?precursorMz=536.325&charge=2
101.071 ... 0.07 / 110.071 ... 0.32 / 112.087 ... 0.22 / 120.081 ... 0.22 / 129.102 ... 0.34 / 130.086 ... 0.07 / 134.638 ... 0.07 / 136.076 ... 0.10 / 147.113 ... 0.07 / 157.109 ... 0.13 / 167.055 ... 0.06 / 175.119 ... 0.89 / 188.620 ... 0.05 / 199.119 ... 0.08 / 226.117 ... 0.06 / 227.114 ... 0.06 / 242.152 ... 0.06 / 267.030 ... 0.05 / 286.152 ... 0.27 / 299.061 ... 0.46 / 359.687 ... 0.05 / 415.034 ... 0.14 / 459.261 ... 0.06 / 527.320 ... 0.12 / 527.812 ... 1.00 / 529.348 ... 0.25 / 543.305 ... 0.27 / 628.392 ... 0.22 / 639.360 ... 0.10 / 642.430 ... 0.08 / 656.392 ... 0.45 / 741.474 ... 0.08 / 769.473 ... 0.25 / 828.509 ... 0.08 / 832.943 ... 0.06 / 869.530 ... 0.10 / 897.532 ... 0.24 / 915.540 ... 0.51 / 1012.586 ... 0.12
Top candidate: RSWLIIQR
Conf.: high, 99%
Could also be: none close
Mods: none | Elemental formula: C49H82N16O11 | Calculated mass: 1070.6349 Da | Bonds covered: 7 of 7 | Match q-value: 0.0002 | Protein's organism: Homo sapiens | Measured neutral mass: 1070.635 Da | Order not fixed by the main ion series: none
Explained peaks: immonium Q = 101.071 | immonium R-NH3 = 112.087 | y1-H2O = 157.109 | y1 = 175.119 | b2-NH3 = 227.114 | internal-IQ = 242.152 | y2-NH3 = 286.152 | parent-H2O²⁺ = 527.320 | parent-NH3²⁺ = 527.812 | y4 = 529.348 | b4 = 543.305 | a5 = 628.392 | b5-NH3 = 639.360 | y5 = 642.430 | b5 = 656.392 | a6 = 741.474 | b6 = 769.473 | y6 = 828.509 | b7 = 897.532 | y7 = 915.540

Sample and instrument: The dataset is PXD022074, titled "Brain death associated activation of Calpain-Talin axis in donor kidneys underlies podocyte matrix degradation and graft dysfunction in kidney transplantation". organism=Homo sapiens. Recorded for this sample: run type: fraction series; material: kidney cortex biopsy, pooled; fraction: gel slice 08. Enzymatic digestion was performed using trypsin. The measurements were made on Q Exactive HF.